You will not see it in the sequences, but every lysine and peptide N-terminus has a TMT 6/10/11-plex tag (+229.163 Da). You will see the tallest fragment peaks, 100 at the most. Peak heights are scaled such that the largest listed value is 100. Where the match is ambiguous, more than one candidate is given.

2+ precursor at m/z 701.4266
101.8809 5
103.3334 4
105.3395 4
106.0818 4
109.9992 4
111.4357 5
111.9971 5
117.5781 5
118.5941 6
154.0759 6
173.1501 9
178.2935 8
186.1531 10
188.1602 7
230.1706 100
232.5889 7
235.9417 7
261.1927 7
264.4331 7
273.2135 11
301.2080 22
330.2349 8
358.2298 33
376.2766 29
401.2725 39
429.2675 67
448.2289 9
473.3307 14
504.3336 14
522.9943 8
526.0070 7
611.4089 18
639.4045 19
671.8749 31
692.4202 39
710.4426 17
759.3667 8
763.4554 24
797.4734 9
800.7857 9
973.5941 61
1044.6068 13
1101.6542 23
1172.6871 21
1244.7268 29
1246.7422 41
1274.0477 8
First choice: AGAPLASTQK
Match probability: 99%
Chemical formula: C56[13C]8H110N14[15N]2O18 | Error: -0.5 ppm
Annotated peaks: whole tag = 230.1706; a1 = 273.2135; b1 = 301.2080; a2 = 330.2349; b2 = 358.2298; y1 = 376.2766; a3 = 401.2725; b3 = 429.2675; y2 = 504.3336; a5 = 611.4089; b5 = 639.4045; y4 = 692.4202; b6 = 710.4426; y5 = 763.4554; b7 = 797.4734; y7 = 973.5941; y9 = 1101.6542

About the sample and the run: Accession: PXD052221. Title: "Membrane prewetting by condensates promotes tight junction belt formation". organism=Canis lupus familiaris. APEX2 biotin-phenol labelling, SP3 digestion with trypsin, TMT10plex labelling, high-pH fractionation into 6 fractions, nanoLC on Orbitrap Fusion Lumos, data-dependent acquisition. The digesting enzyme was trypsin. The mass spectrometer used for acquisition was Orbitrap Fusion Lumos.